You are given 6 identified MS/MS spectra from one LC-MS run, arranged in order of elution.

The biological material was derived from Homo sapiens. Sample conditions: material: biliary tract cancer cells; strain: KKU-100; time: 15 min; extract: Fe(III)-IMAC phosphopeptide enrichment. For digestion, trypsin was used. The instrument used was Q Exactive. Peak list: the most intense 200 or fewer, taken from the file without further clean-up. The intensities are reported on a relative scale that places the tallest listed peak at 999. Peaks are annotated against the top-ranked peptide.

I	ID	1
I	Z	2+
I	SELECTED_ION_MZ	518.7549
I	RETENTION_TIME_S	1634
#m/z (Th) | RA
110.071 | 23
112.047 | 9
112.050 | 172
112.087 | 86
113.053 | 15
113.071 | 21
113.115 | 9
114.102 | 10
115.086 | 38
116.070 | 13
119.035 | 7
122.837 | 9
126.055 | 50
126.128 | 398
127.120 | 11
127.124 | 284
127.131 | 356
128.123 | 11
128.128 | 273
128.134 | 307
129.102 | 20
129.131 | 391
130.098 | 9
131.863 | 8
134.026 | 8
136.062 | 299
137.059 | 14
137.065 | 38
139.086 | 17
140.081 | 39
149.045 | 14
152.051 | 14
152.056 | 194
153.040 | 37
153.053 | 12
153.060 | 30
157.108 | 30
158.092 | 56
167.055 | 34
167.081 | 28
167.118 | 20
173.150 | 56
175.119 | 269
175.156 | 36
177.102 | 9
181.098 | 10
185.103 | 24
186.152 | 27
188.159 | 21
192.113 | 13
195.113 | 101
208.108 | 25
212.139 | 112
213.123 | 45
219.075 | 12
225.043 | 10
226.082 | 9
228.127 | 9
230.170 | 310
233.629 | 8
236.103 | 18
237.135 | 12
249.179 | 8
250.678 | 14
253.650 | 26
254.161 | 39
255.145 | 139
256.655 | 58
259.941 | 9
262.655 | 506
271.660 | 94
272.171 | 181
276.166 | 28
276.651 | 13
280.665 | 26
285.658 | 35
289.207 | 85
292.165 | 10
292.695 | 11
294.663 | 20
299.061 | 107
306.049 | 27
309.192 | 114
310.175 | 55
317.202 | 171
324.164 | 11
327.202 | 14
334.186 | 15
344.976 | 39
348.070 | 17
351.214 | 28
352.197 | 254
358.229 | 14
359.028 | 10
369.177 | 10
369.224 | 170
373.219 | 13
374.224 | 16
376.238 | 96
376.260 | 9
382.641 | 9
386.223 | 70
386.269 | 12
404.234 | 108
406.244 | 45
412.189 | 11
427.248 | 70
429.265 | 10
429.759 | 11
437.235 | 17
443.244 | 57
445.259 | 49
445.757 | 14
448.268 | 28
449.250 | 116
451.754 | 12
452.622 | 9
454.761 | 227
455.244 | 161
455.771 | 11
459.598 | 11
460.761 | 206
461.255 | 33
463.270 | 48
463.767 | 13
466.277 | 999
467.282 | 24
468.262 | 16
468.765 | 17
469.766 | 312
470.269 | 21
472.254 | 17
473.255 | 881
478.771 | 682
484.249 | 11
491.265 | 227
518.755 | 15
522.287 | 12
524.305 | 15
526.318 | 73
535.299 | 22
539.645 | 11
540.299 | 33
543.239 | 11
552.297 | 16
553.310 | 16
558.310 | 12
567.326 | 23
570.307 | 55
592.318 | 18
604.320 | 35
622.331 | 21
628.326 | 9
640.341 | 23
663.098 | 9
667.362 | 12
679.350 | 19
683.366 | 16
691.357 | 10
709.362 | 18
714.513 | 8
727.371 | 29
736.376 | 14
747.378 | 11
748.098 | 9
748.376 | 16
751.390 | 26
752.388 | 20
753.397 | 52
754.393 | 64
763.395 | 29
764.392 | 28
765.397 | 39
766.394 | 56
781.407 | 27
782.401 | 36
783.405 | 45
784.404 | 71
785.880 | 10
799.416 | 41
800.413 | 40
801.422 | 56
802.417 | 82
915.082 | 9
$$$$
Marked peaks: imm(R-NH3) 112.087, reporter 126.128, reporter 127.120, reporter 127.124, reporter 127.131, reporter 128.123, reporter 128.128, reporter 128.134, reporter 129.131, y1-H2O 157.108, y1-NH3 158.092, PP-CO internal 167.118, y1 175.119, PP internal 195.113, whole tag 230.170, y2-H2O 254.161, y2-NH3 255.145, y2 272.171, a1 289.207, PPP internal 292.165, b1 317.202, y3-H2O 351.214, y3-NH3 352.197, y3 369.224, a2 376.238, b2-H2O 386.223, b2 404.234, y4-H2O 448.268, y4-NH3 449.250, y4 466.277, y4 13C 467.282, precursor-H3PO4^2+ 469.766, precursor-H3PO4^2+ 13C 470.269, b3-H3PO4 473.255, precursor^2+ 518.755, y5-H3PO4 535.299, a3 543.239, b4-H3PO4 570.307, y6-H3PO4 622.331, b5-H3PO4 667.362
Peptide call: [TMT6plex]-SSS[Phospho]PPPR
Probability: 95%

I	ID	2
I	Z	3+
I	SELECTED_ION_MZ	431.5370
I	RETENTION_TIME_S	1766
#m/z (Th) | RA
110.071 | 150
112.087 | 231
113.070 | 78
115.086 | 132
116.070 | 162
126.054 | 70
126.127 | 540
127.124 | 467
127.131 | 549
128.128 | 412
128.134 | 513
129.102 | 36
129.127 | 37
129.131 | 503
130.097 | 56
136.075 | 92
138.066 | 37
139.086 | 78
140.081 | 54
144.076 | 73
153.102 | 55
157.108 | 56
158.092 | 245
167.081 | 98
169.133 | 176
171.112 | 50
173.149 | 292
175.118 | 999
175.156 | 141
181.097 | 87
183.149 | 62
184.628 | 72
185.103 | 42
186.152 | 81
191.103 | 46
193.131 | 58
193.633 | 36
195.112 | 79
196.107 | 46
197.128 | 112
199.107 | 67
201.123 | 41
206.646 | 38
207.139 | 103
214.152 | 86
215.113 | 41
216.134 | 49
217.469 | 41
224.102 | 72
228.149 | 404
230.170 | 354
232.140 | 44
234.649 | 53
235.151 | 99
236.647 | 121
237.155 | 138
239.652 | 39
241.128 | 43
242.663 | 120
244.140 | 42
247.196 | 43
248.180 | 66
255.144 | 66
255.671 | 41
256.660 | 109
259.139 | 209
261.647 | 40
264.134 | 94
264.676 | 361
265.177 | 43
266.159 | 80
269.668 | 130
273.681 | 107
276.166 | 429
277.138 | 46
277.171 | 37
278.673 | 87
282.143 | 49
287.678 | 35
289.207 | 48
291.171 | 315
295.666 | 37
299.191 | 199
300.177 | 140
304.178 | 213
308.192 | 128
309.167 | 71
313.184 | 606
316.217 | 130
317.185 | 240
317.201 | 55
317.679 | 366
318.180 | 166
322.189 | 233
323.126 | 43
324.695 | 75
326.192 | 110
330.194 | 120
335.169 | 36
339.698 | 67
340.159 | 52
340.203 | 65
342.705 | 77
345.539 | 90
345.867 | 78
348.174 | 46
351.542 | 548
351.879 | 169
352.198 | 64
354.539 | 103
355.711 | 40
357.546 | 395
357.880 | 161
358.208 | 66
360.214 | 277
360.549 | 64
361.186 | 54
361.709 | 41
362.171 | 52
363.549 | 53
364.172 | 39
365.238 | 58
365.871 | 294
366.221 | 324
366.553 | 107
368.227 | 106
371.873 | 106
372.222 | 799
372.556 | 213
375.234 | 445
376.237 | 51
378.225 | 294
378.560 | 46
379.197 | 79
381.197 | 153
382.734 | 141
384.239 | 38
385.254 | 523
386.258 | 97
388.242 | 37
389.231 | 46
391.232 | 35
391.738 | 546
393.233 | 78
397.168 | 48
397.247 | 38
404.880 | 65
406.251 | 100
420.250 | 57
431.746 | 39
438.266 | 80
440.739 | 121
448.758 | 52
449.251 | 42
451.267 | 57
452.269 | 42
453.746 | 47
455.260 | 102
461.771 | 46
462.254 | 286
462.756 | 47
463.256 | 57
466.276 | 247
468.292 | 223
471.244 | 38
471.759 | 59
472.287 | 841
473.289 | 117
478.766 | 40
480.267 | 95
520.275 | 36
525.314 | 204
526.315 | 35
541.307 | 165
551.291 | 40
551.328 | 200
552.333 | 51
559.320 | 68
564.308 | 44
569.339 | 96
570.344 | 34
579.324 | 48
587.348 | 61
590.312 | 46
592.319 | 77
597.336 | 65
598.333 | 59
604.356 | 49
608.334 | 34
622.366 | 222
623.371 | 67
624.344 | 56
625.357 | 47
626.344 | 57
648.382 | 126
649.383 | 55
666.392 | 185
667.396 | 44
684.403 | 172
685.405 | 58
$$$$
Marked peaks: imm(R-NH3) 112.087, reporter 126.127, reporter 127.124, reporter 127.131, reporter 128.128, reporter 128.134, reporter 129.127, reporter 129.131, y1-H2O 157.108, y1-NH3 158.092, y1 175.118, b2-H3PO4^2+ 228.149, whole tag 230.170, y4^2+ 236.647, y2-NH3 259.139, y2 276.166, b2^2+ 277.138, y2 13C 277.171, b3-H3PO4^2+ 278.673, y3-NH3 358.208, b4-H3PO4^2+ 362.171, y3 375.234, y3 13C 376.237, b1 397.168, y4-NH3 455.260, y4 472.287, y4 13C 473.289, y5-H3PO4 541.307
Peptide call: [TMT6plex]-S[Phospho]RTS[Phospho]PVTR
Probability: 90%
Other contenders: [TMT6plex]-S[Phospho]RT[Phospho]SPVTR 5%
The site of the modification is ambiguous.

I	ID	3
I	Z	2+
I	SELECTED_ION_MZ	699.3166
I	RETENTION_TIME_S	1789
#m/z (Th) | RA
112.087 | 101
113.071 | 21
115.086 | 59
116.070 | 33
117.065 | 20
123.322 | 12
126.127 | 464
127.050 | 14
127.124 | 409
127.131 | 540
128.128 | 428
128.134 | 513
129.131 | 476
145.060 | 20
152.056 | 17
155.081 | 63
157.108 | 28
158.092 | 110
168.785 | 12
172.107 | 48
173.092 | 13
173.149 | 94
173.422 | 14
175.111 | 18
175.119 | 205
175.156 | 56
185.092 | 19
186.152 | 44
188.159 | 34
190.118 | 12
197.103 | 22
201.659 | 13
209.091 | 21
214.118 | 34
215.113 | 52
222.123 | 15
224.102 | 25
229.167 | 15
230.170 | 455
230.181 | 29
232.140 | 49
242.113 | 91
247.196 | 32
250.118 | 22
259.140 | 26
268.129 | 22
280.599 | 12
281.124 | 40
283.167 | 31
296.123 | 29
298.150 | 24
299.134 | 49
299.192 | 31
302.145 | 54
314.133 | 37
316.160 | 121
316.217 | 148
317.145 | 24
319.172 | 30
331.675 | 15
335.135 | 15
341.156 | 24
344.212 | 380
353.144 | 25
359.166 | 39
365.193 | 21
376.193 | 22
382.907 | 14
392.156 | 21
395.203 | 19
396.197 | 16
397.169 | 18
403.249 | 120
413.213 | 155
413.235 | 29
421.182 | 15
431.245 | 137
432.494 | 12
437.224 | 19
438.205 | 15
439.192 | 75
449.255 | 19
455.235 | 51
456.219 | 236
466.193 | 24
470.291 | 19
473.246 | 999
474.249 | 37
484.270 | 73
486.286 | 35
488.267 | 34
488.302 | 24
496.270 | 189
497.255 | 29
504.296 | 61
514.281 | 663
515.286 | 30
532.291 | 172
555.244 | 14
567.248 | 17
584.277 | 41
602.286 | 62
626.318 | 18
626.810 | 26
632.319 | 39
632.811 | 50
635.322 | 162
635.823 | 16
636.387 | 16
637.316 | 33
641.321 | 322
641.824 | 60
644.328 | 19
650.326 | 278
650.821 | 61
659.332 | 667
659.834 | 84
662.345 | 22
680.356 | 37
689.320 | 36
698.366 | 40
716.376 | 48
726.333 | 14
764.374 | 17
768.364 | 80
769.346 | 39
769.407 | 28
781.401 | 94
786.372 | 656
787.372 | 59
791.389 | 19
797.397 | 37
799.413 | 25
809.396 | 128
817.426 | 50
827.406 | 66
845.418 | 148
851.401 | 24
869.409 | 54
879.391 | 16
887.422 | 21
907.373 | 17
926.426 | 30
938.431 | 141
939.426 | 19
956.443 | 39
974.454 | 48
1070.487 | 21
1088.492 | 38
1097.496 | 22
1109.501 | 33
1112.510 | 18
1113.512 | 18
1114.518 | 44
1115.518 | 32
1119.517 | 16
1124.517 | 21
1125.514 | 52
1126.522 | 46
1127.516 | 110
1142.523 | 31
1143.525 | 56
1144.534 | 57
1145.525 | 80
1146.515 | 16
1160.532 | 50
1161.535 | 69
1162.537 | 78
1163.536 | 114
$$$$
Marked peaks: imm(R-NH3) 112.087, GS-CO internal 117.065, reporter 126.127, GS-H2O internal 127.050, reporter 127.124, reporter 127.131, reporter 128.128, reporter 128.134, reporter 129.131, GS internal 145.060, PG internal 155.081, y1-H2O 157.108, y1-NH3 158.092, y1 175.119, PS internal 185.092, y2-NH3 215.113, PGS-H2O internal 224.102, whole tag 230.170, y2 232.140, PGS internal 242.113, PSE-H2O internal 296.123, PGSG internal 299.134, y3-NH3 302.145, PSE internal 314.133, a1 316.217, y3 319.172, b1 344.212, y4-NH3 359.166, y4 376.193, a2 403.249, b2-H2O 413.235, b2 431.245, y5-H2O 455.235, y5-NH3 456.219, y5 473.246, y5 13C 474.249, b3-H3PO4 514.281, b3-H3PO4 13C 515.286, y6-H2O 584.277, y6 602.286, precursor-H3PO4^2+ 650.326, y7 689.320, y8-H2O 768.364, y8-NH3 769.346, y8 786.372, y8 13C 787.372, b6-H3PO4 827.406, y9-H3PO4 869.409, b6-H2O 907.373, y10-H3PO4 956.443
Peptide call: [TMT6plex]-NST[Phospho]PSEPGSGR
Probability: 99%

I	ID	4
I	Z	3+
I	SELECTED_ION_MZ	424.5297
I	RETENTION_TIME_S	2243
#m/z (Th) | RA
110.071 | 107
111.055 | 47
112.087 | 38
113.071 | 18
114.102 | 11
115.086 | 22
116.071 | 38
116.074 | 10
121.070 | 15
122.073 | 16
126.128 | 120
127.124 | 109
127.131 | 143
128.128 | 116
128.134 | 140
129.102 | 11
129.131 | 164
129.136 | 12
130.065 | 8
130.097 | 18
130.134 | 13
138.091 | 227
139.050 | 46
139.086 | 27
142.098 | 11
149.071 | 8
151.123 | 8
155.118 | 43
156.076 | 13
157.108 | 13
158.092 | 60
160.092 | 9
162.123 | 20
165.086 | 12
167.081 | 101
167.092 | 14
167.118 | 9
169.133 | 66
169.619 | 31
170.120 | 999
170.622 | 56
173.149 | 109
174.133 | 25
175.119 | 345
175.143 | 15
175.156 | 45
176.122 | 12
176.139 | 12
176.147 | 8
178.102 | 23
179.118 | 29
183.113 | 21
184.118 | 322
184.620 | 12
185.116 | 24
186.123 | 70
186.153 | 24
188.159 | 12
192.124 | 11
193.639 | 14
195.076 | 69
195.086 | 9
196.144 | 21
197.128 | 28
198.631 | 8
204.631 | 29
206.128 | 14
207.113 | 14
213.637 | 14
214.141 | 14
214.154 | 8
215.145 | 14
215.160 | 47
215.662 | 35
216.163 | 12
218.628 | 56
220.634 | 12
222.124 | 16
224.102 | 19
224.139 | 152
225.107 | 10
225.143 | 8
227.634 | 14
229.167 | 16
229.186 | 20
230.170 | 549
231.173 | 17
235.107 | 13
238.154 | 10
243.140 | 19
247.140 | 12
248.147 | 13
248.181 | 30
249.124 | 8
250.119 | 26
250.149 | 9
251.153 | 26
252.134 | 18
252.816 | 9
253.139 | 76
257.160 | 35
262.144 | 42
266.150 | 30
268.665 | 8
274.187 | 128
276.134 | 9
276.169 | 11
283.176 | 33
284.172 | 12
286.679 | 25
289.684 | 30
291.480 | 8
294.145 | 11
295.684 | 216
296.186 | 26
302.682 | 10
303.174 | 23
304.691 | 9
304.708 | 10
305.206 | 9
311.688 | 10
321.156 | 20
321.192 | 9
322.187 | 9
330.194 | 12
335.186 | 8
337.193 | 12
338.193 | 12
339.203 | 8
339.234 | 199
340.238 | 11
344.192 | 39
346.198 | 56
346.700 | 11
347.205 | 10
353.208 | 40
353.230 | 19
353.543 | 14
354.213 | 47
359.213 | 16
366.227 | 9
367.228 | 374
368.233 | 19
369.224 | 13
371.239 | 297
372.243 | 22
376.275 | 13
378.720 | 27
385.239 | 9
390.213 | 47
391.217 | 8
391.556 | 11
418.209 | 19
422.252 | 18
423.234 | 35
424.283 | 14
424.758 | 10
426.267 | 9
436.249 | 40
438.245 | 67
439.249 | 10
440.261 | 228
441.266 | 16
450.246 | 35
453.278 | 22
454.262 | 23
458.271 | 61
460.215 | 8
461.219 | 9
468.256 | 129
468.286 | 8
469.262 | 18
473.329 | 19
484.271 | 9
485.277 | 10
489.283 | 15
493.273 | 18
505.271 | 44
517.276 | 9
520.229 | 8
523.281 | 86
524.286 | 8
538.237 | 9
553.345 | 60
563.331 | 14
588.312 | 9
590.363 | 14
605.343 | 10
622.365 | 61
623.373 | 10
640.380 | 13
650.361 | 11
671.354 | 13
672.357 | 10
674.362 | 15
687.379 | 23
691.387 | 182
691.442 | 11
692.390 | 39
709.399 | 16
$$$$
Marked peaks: imm(H) 110.071, imm(R-NH3) 112.087, reporter 126.128, reporter 127.124, reporter 127.131, reporter 128.128, reporter 128.134, reporter 129.131, reporter 129.136, reporter 130.134, y1-H2O 157.108, y1-NH3 158.092, y1 175.119, y1 13C 176.122, b1^2+ 184.118, b1^2+ 13C 184.620, y3^2+ 186.123, b2-H2O^2+ 218.628, y4-H3PO4^2+ 220.634, b2^2+ 227.634, whole tag 230.170, whole tag 13C 231.173, y2-NH3 257.160, b3-H3PO4^2+ 262.144, y2 274.187, a1 339.234, a1 13C 340.238, y3-H2O 353.230, y3-NH3 354.213, b1 367.228, b1 13C 368.233, y3 371.239, y3 13C 372.243, a2 426.267, b2-H2O 436.249, y4-H3PO4 440.261, y4-H3PO4 13C 441.266, b2 454.262, y4-H2O 520.229, b3-H3PO4 523.281, b3-H3PO4 13C 524.286, y4 538.237, y5-H3PO4 553.345
Peptide call: [TMT6plex]-HSS[Phospho]IS[Phospho]PVR
Probability: 90%
Other contenders: [TMT6plex]-HS[Phospho]SIS[Phospho]PVR 5%
The site of the modification is ambiguous.
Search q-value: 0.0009

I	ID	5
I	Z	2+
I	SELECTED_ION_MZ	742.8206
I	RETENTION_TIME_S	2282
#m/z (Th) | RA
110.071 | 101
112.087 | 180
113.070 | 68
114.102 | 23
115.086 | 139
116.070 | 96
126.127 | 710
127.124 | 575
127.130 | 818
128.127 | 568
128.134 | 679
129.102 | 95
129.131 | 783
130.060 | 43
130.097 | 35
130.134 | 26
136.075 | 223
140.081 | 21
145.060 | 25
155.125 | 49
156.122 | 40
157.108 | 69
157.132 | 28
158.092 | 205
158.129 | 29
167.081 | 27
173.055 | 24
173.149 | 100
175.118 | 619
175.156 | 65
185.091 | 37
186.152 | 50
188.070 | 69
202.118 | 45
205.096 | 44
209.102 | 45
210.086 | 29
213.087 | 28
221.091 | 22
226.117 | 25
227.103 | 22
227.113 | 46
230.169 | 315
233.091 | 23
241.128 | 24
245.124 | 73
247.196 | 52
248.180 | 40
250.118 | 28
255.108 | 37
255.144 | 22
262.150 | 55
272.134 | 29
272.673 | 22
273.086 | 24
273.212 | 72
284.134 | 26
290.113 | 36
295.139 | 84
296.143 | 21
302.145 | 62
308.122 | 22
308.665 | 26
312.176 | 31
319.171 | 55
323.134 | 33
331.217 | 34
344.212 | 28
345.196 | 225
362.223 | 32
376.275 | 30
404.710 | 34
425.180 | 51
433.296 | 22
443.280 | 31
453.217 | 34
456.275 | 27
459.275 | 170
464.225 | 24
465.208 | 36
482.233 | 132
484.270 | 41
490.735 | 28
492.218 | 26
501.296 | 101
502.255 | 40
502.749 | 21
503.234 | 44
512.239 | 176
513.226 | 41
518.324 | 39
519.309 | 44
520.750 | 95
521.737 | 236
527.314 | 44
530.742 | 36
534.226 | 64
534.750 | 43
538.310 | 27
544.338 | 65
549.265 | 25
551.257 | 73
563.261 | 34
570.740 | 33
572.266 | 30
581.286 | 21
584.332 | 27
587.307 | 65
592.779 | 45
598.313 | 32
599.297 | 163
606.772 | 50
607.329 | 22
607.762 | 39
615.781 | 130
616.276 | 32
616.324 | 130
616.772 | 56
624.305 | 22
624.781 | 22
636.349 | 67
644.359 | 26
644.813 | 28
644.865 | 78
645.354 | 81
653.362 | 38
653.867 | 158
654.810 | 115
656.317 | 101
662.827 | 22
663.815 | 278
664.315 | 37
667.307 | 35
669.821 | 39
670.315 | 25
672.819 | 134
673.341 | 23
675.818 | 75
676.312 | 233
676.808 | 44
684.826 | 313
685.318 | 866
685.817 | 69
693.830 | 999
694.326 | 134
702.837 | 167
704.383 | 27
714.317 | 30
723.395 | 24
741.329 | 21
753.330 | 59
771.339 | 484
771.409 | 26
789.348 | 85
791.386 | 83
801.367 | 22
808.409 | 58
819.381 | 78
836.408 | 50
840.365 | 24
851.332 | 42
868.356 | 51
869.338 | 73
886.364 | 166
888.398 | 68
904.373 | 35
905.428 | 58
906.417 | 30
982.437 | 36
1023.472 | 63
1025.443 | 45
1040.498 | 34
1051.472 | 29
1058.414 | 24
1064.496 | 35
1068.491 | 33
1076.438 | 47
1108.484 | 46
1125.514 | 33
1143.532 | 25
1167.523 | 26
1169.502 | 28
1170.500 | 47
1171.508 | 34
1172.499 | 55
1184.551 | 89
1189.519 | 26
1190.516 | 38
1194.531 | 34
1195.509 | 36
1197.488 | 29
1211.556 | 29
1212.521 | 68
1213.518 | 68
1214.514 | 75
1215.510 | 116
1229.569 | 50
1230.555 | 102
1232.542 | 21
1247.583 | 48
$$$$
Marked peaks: imm(R-NH3) 112.087, reporter 126.127, reporter 127.124, reporter 127.130, reporter 128.127, reporter 128.134, reporter 129.131, reporter 130.134, imm(Y) 136.075, y1-H2O 157.108, y1-NH3 158.092, y1 175.118, whole tag 230.169, y2-NH3 245.124, y2 262.150, YGS-H2O internal 290.113, y3-NH3 302.145, YGS internal 308.122, y3 319.171, b1 345.196, b6-H3PO4^2+ 453.217, y4-H2O 464.225, y4-NH3 465.208, y4 482.233, b2-NH3 484.270, RDGY internal 492.218, b2 501.296, y9-H3PO4^2+ 521.737, b7-H3PO4^2+ 534.750, y5-H3PO4 551.257, b8-H3PO4^2+ 563.261, b3-H2O 598.313, b3-NH3 599.297, b9-H3PO4^2+ 606.772, b3 616.324, a4 645.354, b4-NH3 656.317, b4 673.341, precursor-H3PO4^2+ 693.830, precursor-H3PO4^2+ 13C 694.326, y6-H3PO4 714.317, y7-H3PO4 771.339, a5 808.409, b5-NH3 819.381, b5 836.408, y8-H3PO4 886.364, b6-H3PO4 905.428, b7-H3PO4 1068.491, b8-H3PO4 1125.514
Peptide call: [TMT6plex]-DRDGYS[Phospho]YGSR
Probability: 99%
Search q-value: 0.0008

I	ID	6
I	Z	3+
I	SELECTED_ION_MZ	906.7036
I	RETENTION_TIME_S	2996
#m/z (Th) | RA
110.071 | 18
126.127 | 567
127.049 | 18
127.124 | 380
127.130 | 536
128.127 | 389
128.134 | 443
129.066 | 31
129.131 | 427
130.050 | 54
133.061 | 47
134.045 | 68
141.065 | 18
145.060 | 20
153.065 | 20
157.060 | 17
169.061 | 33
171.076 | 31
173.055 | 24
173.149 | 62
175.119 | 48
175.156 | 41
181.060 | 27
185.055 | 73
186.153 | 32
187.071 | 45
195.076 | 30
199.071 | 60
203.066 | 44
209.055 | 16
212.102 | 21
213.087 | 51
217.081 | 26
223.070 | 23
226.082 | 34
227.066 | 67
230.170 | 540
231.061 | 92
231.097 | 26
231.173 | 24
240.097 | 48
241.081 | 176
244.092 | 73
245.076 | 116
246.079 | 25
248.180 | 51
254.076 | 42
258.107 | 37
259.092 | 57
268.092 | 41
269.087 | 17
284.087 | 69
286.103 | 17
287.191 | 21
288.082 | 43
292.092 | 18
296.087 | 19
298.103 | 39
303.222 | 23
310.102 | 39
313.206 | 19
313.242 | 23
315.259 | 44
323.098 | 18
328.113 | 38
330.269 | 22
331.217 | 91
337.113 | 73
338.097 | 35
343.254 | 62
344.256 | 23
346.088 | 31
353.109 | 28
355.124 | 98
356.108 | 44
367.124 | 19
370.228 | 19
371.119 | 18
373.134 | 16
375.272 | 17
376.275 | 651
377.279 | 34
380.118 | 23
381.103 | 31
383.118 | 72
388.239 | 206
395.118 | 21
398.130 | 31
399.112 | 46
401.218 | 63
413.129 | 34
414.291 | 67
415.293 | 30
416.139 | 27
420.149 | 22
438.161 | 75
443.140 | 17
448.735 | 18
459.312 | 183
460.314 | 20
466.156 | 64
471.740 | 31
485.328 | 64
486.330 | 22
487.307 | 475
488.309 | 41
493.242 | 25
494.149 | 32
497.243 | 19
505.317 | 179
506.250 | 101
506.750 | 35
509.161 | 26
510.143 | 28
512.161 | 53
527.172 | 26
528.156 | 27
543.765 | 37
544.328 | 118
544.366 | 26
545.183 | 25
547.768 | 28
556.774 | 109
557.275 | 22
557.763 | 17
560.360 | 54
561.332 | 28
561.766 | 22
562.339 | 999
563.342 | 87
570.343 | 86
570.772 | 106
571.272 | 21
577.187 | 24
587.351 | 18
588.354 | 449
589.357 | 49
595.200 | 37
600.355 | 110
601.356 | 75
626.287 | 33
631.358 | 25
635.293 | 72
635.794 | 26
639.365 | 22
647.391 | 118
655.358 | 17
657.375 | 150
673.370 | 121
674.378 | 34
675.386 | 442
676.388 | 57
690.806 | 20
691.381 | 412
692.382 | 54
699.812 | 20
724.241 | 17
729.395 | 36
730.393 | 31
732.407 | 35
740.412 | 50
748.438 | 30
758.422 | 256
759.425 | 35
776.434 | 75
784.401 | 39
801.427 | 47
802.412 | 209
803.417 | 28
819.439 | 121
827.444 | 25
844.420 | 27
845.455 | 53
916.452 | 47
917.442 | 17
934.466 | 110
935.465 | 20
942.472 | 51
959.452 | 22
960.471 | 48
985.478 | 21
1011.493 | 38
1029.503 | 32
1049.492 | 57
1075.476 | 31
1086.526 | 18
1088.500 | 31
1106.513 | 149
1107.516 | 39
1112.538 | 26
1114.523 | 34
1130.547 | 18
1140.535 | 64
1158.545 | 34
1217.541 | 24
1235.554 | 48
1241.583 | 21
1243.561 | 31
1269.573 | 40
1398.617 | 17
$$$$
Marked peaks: reporter 126.127, reporter 127.124, reporter 127.130, reporter 128.127, reporter 128.134, reporter 129.131, GD-CO internal 145.060, EG-H2O internal 169.061, GD internal 173.055, EG internal 187.071, DD-CO internal 203.066, whole tag 230.170, DD internal 231.061, EE-CO internal 231.097, whole tag 13C 231.173, QE-H2O internal 240.097, EE-H2O internal 241.081, DQ internal 244.092, QE internal 258.107, EE internal 259.092, GDD internal 288.082, a1 303.222, b1 331.217, DQE-H2O internal 355.124, b2-H2O 370.228, DQE internal 373.134, y1 376.275, y1 13C 377.279, b2 388.239, y5-H2O^2+ 401.218, GDDQ internal 416.139, a3 459.312, a3 13C 460.314, b3 487.307, b3 13C 488.309, y2 505.317, y3-H2O 544.328, a4 560.360, y3 562.339, y3 13C 563.342, b4-H2O 570.343, b4 588.354, b4 13C 589.357, a5 647.391, b5-H2O 657.375, y4-H2O 673.370, y4-H2O 13C 674.378, b5 675.386, b5 13C 676.388, y4 691.381, y4 13C 692.382, a6 748.438, b6-H2O 758.422, b6-H2O 13C 759.425, b6 776.434, y5-H2O 801.427, y5-NH3 802.412, y5-NH3 13C 803.417, y5 819.439, b7-H3PO4 845.455, y6-H2O 916.452, y6-NH3 917.442, y6 934.466, y6 13C 935.465, y7 1049.492, y8-H2O 1088.500, y8 1106.513, y8 13C 1107.516, y9-H2O 1217.541, y9 1235.554
Peptide call: [TMT6plex]-TGVTSTS[Phospho]DS[Phospho]EEEGDDQEGEK[TMT6plex]
Probability: 95%
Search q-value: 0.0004